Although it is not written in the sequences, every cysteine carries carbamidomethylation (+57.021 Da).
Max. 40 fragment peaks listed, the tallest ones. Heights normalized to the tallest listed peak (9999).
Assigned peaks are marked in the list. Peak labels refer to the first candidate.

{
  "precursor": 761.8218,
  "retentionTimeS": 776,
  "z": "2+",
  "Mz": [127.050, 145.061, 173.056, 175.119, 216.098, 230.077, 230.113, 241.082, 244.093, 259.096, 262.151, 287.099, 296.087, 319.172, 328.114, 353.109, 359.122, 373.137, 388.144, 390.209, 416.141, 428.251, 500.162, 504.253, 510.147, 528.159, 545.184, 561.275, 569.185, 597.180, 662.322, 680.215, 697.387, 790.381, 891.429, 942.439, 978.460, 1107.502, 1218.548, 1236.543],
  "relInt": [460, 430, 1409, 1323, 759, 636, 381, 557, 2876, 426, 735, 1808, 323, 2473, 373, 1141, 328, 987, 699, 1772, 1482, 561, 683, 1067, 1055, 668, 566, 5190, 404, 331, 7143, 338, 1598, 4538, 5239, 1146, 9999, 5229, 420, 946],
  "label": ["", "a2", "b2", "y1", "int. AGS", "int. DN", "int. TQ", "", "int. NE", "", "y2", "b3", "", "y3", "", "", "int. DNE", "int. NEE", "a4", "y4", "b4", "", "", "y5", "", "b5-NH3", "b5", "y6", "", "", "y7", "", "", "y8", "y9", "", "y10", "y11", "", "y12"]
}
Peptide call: GDNEESTQTGNAGSR
Conf.: secure, 99%
Formula: C56H91N21O29
Monoisotopic mass: 1521.6292 Da
Error: -0.1 ppm
Explained intensity: 86%
Bonds covered: 13 of 14
Residues whose order the peaks leave open: G1-D2

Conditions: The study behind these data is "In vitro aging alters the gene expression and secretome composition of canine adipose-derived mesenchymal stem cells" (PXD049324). Source species: Canis lupus familiaris. The proteins were cleaved with trypsin. Data acquired on Q Exactive Plus.